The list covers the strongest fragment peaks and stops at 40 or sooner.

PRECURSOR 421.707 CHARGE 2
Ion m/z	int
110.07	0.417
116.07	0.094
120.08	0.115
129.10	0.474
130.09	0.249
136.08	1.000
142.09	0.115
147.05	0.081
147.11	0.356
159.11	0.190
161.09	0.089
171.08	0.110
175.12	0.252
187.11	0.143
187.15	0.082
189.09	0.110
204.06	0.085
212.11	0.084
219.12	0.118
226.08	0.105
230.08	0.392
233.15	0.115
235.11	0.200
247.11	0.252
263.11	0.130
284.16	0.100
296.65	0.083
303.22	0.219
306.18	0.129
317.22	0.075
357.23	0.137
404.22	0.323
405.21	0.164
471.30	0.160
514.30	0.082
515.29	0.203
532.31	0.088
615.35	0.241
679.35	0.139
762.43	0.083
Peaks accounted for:
147.11	y1
317.22	y3
532.31	y5
679.35	y6
129.10	y1-H2O
130.09	y1-NH3
514.30	y5-H2O
515.29	y5-NH3
136.08	immonium Y
Candidate sequences:
- YM[Oxidation]QSGLK, near certain, 98%
Monoisotopic mass: 841.4004 Da
Backbone bonds with an ion: 4 of 6
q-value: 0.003

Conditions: Derived from Drosophila melanogaster. The sample was digested using trypsin.